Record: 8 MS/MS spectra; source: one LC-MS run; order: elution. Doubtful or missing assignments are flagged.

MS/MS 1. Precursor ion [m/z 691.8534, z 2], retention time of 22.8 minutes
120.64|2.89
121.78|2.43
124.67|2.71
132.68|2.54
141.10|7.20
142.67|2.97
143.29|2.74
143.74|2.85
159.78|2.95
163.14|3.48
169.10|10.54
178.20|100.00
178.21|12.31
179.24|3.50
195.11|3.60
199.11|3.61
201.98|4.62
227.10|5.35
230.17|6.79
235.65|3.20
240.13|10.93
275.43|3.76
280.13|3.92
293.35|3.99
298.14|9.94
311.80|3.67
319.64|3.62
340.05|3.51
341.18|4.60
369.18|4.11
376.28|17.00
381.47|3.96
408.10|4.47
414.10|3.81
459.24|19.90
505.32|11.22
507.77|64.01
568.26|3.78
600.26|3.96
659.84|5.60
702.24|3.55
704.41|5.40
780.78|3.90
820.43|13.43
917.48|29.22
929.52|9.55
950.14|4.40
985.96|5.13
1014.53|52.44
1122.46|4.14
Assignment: APAEPPEGEEK[TMT6plex] (99%)
Calculated mass: 1381.6928 Da | Precursor error: -0.4 ppm | Cleavages seen: 7 of 10 | Precursor neutral mass: 1381.692 Da | Order taken from the database: A1-P2, E7-E9
Peaks accounted for: 141.10 a2 | 169.10 b2 | 195.11 PP internal | 199.11 EP-CO internal | 227.10 EP internal | 230.17 intact tag | 240.13 b3 | 280.13 PAE-H2O internal | 298.14 PAE internal | 341.18 a4 | 369.18 b4 | 376.28 y1 | 459.24 y6++ | 505.32 y2 | 507.77 y7++ | 820.43 y5 | 917.48 y6 | 1014.53 y7

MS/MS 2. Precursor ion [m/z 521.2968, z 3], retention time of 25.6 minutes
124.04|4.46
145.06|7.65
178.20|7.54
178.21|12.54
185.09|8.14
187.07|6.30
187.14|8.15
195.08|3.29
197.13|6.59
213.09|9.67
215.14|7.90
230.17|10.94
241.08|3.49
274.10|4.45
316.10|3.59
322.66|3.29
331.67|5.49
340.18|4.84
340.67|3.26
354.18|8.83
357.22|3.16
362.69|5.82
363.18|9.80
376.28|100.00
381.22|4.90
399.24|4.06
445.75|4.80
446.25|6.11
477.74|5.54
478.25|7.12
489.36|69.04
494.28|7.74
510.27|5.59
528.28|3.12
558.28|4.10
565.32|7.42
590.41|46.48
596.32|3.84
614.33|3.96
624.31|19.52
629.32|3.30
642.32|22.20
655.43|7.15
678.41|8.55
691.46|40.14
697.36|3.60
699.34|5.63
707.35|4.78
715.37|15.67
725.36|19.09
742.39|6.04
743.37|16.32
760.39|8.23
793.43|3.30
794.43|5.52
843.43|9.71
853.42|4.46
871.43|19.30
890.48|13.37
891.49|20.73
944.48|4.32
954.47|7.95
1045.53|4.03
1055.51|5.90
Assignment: ELRENTQTTIK[TMT6plex] (99%)
Calculated mass: 1560.8674 Da | Precursor error: +0.7 ppm | Cleavages seen: 8 of 10 | Precursor neutral mass: 1560.869 Da | Order taken from the database: E1-R3
Peaks accounted for: 215.14 a2 | 230.17 intact tag | 363.18 b6-H2O++ | 376.28 y1 | 381.22 b3-H2O | 399.24 b3 | 489.36 y2 | 510.27 b4-H2O | 528.28 b4 | 590.41 y3 | 614.33 a5 | 624.31 b5-H2O | 642.32 b5 | 691.46 y4 | 715.37 a6 | 725.36 b6-H2O | 743.37 b6 | 843.43 a7 | 853.42 b7-H2O | 871.43 b7 | 954.47 b8-H2O | 1055.51 b9-H2O

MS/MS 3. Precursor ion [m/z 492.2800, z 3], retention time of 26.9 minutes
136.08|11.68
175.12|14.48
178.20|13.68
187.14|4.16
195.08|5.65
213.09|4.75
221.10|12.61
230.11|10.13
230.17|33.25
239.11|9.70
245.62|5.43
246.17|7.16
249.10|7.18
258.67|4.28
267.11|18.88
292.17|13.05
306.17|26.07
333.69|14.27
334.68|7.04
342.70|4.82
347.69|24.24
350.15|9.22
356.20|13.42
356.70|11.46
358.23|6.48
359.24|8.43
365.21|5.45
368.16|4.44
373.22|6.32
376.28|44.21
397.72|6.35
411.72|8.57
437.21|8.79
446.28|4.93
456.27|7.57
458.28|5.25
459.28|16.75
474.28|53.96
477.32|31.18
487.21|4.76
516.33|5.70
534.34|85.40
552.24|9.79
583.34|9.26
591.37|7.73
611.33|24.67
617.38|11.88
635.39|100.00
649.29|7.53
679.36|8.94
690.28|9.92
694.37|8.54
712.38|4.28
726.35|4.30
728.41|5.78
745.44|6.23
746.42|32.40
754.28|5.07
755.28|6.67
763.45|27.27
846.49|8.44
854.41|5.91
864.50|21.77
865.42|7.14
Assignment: [TMT6plex]-VEH[Oxidation]TQTGTK[TMT6plex] (50%)
Precursor neutral mass: 1473.818 Da
Peaks accounted for: 230.11 TQ internal | 230.17 intact tag | 258.67 y3-H2O++ | 306.17 b3++ | 347.69 b4-H2O++ | 356.70 b4++ | 373.22 y5-H2O++ | 376.28 y1 | 411.72 b5-H2O++ | 458.28 b2 | 477.32 y2 | 516.33 y3-H2O | 534.34 y3 | 583.34 a3 | 611.33 b3 | 617.38 y4-H2O | 635.39 y4 | 694.37 b4-H2O | 712.38 b4 | 745.44 y5-H2O | 746.42 y5-NH3 | 763.45 y5 | 846.49 y6-H2O | 864.50 y6

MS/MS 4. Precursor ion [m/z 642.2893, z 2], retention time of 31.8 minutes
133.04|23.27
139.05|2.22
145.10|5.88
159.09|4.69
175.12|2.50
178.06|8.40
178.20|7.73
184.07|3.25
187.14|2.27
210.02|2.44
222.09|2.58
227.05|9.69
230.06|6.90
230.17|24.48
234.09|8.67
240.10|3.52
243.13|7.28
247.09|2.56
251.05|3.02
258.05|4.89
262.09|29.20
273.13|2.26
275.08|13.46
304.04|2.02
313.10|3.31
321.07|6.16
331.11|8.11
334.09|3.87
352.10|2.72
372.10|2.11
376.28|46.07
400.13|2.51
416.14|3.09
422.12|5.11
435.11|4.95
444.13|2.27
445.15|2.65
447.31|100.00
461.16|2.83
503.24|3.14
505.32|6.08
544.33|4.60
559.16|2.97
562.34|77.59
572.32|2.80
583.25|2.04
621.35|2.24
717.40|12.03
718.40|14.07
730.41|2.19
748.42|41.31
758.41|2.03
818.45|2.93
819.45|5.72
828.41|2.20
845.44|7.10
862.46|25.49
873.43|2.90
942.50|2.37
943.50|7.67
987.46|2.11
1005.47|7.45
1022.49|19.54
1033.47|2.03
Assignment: TC[Carbamidomethyl]C[Carbamidomethyl]NWDAK[TMT6plex] (99%)
Calculated mass: 1282.5637 Da | Precursor error: +0.2 ppm | Cleavages seen: 6 of 7 | Precursor neutral mass: 1282.564 Da | Order taken from the database: T1-C2
Peaks accounted for: 133.04 C(cam) immonium | 159.09 W immonium | 230.17 intact tag | 234.09 a2 | 247.09 C[Carbamidomethyl]N-CO internal | 262.09 b2 | 275.08 C[Carbamidomethyl]N internal | 321.07 C[Carbamidomethyl]C[Carbamidomethyl] internal | 376.28 y1 | 422.12 b3 | 435.11 C[Carbamidomethyl]C[Carbamidomethyl]N internal | 447.31 y2 | 461.16 C[Carbamidomethyl]NW internal | 503.24 y6-NH3++ | 544.33 y3-H2O | 562.34 y3 | 583.25 y7-NH3++ | 730.41 y4-H2O | 748.42 y4 | 845.44 y5-NH3 | 862.46 y5 | 1005.47 y6-NH3 | 1022.49 y6

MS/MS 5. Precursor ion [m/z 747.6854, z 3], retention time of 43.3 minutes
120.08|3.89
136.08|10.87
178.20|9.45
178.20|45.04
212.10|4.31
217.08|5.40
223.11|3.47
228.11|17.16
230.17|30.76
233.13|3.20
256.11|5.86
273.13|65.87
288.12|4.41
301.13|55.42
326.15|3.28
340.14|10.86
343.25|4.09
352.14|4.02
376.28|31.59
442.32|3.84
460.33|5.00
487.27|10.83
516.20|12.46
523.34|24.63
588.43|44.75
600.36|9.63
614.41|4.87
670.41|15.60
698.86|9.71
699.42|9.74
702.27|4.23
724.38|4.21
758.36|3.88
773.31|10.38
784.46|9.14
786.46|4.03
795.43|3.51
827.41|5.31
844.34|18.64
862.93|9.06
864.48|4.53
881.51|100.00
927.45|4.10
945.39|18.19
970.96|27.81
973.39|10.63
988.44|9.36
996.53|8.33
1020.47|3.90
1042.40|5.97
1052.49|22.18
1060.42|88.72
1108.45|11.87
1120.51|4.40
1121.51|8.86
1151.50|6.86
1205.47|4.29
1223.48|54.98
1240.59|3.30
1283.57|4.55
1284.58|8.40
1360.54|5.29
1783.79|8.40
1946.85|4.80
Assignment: HYSEAAADREDDPNFFK[TMT6plex] (99%)
Calculated mass: 2240.0337 Da | Precursor error: +0.3 ppm | Cleavages seen: 12 of 16 | Precursor neutral mass: 2240.034 Da | Order taken from the database: A6-D8, R9-D11
Peaks accounted for: 120.08 F immonium | 136.08 Y immonium | 212.10 PN internal | 217.08 SE internal | 230.17 intact tag | 273.13 a2 | 288.12 SEA internal | 301.13 b2 | 376.28 y1 | 516.20 DRED internal | 523.34 y2 | 670.41 y3 | 698.86 y9++ | 784.46 y4 | 827.41 y12++ | 862.93 y13++ | 864.48 y5-NH3 | 881.51 y5 | 927.45 y14++ | 970.96 y15++ | 996.53 y6 | 1052.49 y16++ | 1360.54 b12

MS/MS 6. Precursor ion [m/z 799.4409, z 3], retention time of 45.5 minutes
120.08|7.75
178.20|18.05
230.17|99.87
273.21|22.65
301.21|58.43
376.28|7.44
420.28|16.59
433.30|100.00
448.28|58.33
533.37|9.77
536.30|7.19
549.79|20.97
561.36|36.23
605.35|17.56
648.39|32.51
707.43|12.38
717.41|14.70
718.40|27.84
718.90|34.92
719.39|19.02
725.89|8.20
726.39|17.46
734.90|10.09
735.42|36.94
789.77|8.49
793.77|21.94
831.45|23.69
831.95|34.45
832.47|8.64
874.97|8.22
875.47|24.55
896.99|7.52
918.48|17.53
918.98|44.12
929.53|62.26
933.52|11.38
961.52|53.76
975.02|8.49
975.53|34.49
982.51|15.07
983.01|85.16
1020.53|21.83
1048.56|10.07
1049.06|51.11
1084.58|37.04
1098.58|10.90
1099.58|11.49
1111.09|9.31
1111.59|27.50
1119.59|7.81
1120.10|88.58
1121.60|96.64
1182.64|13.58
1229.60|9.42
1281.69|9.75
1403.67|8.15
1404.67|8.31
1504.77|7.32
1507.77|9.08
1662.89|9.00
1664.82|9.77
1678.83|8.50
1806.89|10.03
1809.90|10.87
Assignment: [TMT6plex]-AFLSSPEHVNRPINGN[Deamidated]GK[TMT6plex] (98%)
Calculated mass: 2395.3014 Da | Precursor error: -0.2 ppm | Cleavages seen: 12 of 17 | Precursor neutral mass: 2395.301 Da | Order taken from the database: P6-E7, V9-R11, P12-I13, G15-N16
Peaks accounted for: 120.08 F immonium | 230.17 intact tag | 273.21 a1 | 301.21 b1 | 376.28 y1 | 420.28 a2 | 433.30 y2 | 448.28 b2 | 533.37 a3 | 549.79 b8++ | 561.36 b3 | 605.35 y4 | 648.39 b4 | 707.43 a5 | 717.41 b5-H2O | 718.40 y11++ | 718.90 y11++ isotope | 719.39 y5 | 725.89 b11-NH3++ | 735.42 b5 | 793.77 precursor-NH3+++ | 831.45 y13++ | 831.95 y13++ isotope | 874.97 y14++ | 918.48 y15++ | 929.53 y7 | 933.52 a7 | 961.52 b7 | 975.02 y16++ | 982.51 b16++ | 1048.56 y17++ | 1098.58 b8 | 1099.58 b8 isotope | 1182.64 y9-NH3

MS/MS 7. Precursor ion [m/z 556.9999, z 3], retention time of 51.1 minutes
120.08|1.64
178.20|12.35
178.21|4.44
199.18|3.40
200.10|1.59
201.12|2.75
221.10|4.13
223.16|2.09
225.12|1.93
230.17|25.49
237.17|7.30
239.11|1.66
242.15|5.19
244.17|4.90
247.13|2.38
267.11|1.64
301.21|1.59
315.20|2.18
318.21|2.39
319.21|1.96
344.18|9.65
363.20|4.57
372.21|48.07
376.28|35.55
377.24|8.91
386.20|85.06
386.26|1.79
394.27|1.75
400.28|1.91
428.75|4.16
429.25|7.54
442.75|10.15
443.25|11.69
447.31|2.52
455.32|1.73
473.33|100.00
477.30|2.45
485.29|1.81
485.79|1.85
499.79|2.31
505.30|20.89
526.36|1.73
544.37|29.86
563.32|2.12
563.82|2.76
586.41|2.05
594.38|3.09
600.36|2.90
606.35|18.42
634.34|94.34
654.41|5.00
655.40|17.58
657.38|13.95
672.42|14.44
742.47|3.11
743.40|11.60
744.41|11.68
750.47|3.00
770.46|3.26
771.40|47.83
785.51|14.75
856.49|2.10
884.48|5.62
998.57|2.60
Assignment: [TMT6plex]-FQEHIIQAPK[TMT6plex] (99%)
Calculated mass: 1667.9765 Da | Precursor error: +0.8 ppm | Cleavages seen: 9 of 9 | Precursor neutral mass: 1667.978 Da | Order taken from the database: none
Peaks accounted for: 120.08 F immonium | 200.10 QA internal | 230.17 intact tag | 237.17 y2++ | 239.11 EH-CO internal | 242.15 IQ internal | 267.11 EH internal | 376.28 y1 | 377.24 b1 | 386.20 b4++ | 442.75 b5++ | 455.32 y2-H2O | 473.33 y2 | 477.30 a2 | 505.30 b2 | 526.36 y3-H2O | 544.37 y3 | 563.32 b7++ | 563.82 b7++ isotope | 606.35 a3 | 634.34 b3 | 654.41 y4-H2O | 655.40 y4-NH3 | 672.42 y4 | 743.40 a4 | 771.40 b4 | 785.51 y5 | 856.49 a5 | 884.48 b5

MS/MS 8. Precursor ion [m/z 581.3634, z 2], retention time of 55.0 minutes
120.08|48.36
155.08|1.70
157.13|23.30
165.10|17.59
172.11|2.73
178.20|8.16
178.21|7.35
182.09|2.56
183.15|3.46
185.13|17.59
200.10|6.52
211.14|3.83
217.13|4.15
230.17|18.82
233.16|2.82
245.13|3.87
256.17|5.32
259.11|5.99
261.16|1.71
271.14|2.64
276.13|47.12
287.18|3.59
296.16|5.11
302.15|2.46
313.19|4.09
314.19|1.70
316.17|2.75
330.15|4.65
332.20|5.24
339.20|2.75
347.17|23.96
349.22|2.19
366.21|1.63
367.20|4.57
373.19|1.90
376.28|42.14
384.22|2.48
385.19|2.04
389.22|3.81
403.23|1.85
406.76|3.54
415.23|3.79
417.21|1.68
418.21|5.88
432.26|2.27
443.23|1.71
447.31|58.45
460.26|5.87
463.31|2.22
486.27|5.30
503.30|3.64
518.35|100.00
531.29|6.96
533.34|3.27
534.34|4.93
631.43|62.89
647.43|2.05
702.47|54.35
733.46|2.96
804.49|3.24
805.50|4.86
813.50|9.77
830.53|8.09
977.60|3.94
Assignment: AIFQAIAAK[TMT6plex] (99%)
Calculated mass: 1160.7120 Da | Precursor error: +0.2 ppm | Cleavages seen: 7 of 8 | Precursor neutral mass: 1160.712 Da | Order taken from the database: A1-I2
Peaks accounted for: 120.08 F immonium | 157.13 a2 | 172.11 QA-CO internal | 185.13 b2 | 200.10 QA internal | 230.17 intact tag | 233.16 IF-CO internal | 256.17 AIA internal | 261.16 IF internal | 276.13 FQ internal | 313.19 QAI internal | 314.19 b3-H2O | 332.20 b3 | 347.17 FQA internal | 376.28 y1 | 384.22 QAIA internal | 389.22 IFQ internal | 432.26 a4 | 443.23 b4-NH3 | 447.31 y2 | 460.26 b4 | 503.30 a5 | 518.35 y3 | 531.29 b5 | 631.43 y4 | 702.47 y5 | 813.50 y6-NH3 | 830.53 y6 | 977.60 y7

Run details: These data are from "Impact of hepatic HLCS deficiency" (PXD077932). organism=Mus musculus. Proteolytic enzyme: trypsin. The measurements used Orbitrap Fusion Lumos as the mass spectrometer and HCD for fragmentation.